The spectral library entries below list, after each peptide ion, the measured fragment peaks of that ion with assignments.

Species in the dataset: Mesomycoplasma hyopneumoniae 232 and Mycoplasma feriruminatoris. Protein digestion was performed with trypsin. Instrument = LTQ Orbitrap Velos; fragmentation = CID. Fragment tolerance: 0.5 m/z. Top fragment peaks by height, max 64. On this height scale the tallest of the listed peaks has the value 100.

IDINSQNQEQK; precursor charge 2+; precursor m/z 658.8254
201.1	6	a2
229.1	10	b2
258.1	11	y2-17
275.2	13	y2
342.1	10	b3
343.2	10	?
386.3	24	y3-18
404.2	17	y3
456.2	13	b4
479.4	12	y8-18^2+
488.3	14	y8^2+
514.4	6	y4-18
515.3	14	a5 or y4-17
518.8	9	?
522.1	7	?
527.5	14	?
532.2	27	y4
536.0	84	?
536.7	21	?
543.3	6	b5
544.8	66	y9^2+
576.6	6	?
585.5	9	?
593.7	12	?
602.4	7	y10^2+
611.2	6	?
619.4	6	?
624.2	8	?
624.8	6	?
627.4	6	?
628.4	8	y5-18
629.3	23	y5-17
630.3	7	y5-17 iso1
632.4	15	?
671.4	6	b6
756.4	7	y6-18
757.4	11	y6-17 or a7
768.5	12	?
774.4	33	y6
775.4	12	y6 iso1
785.4	6	b7
843.5	9	?
844.5	15	y7-17
845.4	7	y7-17 iso1
861.4	100	y7
862.3	38	y7 iso1
879.0	6	?
896.4	13	b8-17
913.5	6	b8
957.6	12	?
958.4	30	y8-17
959.4	8	y8-17 iso1
975.4	71	y8
976.4	37	y8 iso1
1025.6	9	?
1042.5	8	b9
1043.5	8	?
1071.5	7	y9-17
1088.5	15	y9
1089.5	7	y9 iso1
1153.5	12	b10-17
1170.6	15	b10
1171.5	7	b10 iso1
1214.5	6	?
Posterior probability: 99%